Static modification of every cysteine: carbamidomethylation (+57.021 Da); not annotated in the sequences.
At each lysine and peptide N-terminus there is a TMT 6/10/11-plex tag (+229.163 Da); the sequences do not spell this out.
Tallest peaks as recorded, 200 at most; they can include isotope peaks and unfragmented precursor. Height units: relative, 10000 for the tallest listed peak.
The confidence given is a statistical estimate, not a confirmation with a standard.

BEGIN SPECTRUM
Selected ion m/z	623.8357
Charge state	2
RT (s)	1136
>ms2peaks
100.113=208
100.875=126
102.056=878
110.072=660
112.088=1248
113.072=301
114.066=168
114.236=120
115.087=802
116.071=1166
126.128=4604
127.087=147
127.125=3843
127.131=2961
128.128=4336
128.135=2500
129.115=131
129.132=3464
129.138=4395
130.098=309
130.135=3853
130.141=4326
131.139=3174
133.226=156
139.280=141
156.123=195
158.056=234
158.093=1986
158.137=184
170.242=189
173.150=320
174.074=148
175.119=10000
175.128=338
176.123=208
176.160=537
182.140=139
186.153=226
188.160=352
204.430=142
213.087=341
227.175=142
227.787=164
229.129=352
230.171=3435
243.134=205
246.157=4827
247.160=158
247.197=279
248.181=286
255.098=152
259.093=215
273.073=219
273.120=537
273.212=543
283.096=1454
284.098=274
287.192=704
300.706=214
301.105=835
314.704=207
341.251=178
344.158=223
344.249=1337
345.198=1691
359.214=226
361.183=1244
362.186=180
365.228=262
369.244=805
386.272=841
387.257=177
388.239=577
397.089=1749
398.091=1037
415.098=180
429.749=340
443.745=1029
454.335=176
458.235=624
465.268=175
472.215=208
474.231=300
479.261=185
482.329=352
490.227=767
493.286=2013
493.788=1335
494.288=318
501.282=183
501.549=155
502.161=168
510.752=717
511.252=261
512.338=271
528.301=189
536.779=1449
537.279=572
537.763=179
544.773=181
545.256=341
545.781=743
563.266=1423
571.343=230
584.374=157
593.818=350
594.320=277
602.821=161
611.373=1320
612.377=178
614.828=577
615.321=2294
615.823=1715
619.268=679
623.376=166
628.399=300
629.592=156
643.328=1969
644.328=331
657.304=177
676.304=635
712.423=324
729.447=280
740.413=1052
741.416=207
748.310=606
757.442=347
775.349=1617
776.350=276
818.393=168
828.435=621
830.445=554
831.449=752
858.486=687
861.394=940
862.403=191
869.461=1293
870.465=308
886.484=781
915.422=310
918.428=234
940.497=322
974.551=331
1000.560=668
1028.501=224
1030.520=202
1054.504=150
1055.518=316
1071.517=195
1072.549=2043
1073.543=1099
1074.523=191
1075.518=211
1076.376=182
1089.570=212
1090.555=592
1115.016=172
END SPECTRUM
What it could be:
* RLEEEADR - 0.99
Modifications: only the fixed ones
Elemental formula: C48[13C]4H88N15[15N]O19
Calculated monoisotopic mass: 1245.6516 Da
Error: +4.2 ppm
Matched intensity: 62%
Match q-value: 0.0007
Neutral mass: 1245.657 Da
Explained peaks: {"175.119": "y1", "126.128": "tag reporter", "129.138": "tag reporter", "128.128": "tag reporter", "130.141": "tag reporter", "130.135": "tag reporter", "127.125": "tag reporter", "129.132": "tag reporter", "230.171": "whole tag", "131.139": "tag reporter", "127.131": "tag reporter", "128.135": "tag reporter", "615.321": "precursor-NH3++", "1072.549": "b7", "158.093": "y1-NH3", "615.823": "precursor-NH3++ isotope", "536.779": "b7++", "611.373": "b3-NH3", "869.461": "b5-NH3", "112.088": "immonium R-NH3", "361.183": "y3", "1073.543": "b7 isotope", "740.413": "b4-NH3", "443.745": "b5++", "861.394": "y7", "102.056": "immonium E", "386.272": "b1", "886.484": "b5", "490.227": "y4", "858.486": "a5", "619.268": "y5", "748.310": "y6", "614.828": "precursor-H2O++", "537.279": "b7++ isotope", "273.120": "y2-NH3", "482.329": "b2-NH3", "757.442": "b4", "940.497": "b6-NH3", "1055.518": "b7-NH3", "870.465": "b5-NH3 isotope", "628.399": "b3", "729.447": "a4", "344.158": "y3-NH3", "472.215": "y4-H2O", "176.123": "y1 isotope", "741.416": "b4-NH3 isotope", "862.403": "y7 isotope", "479.261": "b6++", "362.186": "y3 isotope", "612.377": "b3-NH3 isotope", "129.115": "immonium R"}

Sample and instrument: The sample derives from Mus musculus. Sample details: material: skeletal muscle. The digesting enzyme was trypsin. Note that the instrument was Q Exactive HF.